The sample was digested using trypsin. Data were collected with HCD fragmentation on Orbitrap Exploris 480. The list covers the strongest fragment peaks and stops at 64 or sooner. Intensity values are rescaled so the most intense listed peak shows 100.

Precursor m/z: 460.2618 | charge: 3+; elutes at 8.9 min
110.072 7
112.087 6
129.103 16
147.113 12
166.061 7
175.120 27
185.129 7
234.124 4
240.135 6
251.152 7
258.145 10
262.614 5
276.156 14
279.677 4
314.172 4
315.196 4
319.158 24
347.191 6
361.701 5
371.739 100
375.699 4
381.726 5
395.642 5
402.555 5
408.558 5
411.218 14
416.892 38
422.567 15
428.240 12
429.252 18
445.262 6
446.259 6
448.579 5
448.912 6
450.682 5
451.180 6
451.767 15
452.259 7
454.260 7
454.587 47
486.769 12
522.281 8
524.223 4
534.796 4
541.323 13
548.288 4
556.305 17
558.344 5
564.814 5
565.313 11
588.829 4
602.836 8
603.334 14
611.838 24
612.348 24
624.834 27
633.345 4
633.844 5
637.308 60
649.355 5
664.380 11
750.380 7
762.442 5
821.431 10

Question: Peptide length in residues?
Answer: The peptide is 11 residues long.

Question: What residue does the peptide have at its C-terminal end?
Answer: Arginine, i.e. R.

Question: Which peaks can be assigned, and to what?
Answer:
  175.120 y1
  445.262 y3
  558.344 y4
  279.677 y4++
  315.196 y5++
  371.739 y6++
  429.252 y7++
  486.769 y8++
  564.814 y9++
  633.345 y10++
  422.567 y10+++
  251.152 b2
  522.281 b4
  637.308 b5
  319.158 b5++
  750.380 b6
  375.699 b6++
  821.431 b7
  411.218 b7++
  602.836 b10++
  428.240 y3-NH3
  541.323 y4-NH3
  612.348 y5-NH3
  556.305 y9-NH3++
  624.834 y10-NH3++
  454.260 parent-H2O+++
  454.587 parent-NH3+++
  185.129 int IA
  524.223 int HRDD
  110.072 immonium H
  112.087 immonium R-NH3
  633.844 y10++ 13C

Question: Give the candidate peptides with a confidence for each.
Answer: IHRDDIAINRR (prob. 99%)